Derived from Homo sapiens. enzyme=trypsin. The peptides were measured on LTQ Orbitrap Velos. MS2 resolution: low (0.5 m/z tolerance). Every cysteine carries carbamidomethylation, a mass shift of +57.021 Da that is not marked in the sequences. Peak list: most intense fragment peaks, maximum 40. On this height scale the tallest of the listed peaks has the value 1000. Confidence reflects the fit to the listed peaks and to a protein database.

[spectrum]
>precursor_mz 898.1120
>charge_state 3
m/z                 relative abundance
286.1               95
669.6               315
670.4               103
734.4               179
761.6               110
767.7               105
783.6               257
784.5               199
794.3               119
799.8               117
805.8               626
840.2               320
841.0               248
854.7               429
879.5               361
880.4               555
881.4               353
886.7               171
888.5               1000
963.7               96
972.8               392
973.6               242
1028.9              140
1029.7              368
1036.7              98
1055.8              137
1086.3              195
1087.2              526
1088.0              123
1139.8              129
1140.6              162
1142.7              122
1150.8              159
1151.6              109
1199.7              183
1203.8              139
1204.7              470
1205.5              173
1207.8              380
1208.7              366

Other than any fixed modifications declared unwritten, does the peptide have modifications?
Yes. On the peptide: a heavy SILAC label on K8, a heavy SILAC label on R17 and a heavy SILAC label on R22.

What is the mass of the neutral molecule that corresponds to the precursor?
In daltons, 2691.314, from (m/z − 1.00728) × 3.

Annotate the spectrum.
286.1 = y2; 669.6 = y11 2+; 767.7 = y19 3+; 783.6 = y13 2+; 805.8 = y20 3+; 840.2 = y14 2+; 854.7 = y21 3+; 963.7 = y16-H2O 2+; 972.8 = y16 2+; 1028.9 = y17 2+; 1139.8 = b19 2+; 1150.8 = y19 2+; 1207.8 = y20 2+

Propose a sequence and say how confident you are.
- MFNQDIEK(+8)LVEGEEVVR(+10)ENETR(+10) (prob. 0.99)

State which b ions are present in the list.
b19.

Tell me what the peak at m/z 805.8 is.
Assignment for m/z 805.8: y20 3+, i.e. the last 20 residues (NQDIEKLVEGEEVVRENETR), charge 3+.

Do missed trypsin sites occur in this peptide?
None present.

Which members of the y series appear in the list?
y2, y11, y13, y14, y16, y17, y19, y20 and y21.